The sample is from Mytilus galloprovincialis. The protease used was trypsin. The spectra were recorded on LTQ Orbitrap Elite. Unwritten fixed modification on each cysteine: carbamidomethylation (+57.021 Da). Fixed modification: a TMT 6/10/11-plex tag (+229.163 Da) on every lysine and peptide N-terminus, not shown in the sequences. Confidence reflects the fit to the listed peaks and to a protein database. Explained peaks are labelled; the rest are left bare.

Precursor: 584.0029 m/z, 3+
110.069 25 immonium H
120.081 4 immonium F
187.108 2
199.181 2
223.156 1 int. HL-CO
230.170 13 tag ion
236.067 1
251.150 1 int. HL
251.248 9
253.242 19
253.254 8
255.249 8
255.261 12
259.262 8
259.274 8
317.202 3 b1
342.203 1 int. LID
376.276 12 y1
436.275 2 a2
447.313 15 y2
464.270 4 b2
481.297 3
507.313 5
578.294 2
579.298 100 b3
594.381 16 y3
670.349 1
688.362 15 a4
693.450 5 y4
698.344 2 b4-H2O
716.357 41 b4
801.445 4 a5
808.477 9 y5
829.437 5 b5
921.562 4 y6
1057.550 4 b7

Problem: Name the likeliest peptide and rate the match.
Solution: SFDHLIDVFAK (confident, 99%)

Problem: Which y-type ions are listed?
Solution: y1, y2, y3, y4, y5 and y6.

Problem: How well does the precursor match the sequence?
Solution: With a calculated m/z of 584.0028, the error comes to +0.1 ppm.

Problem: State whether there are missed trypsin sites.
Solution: No site was missed.

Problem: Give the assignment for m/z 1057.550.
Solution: m/z 1057.550 is identified as b7, representing the first 7 residues (SFDHLID), charge 1+.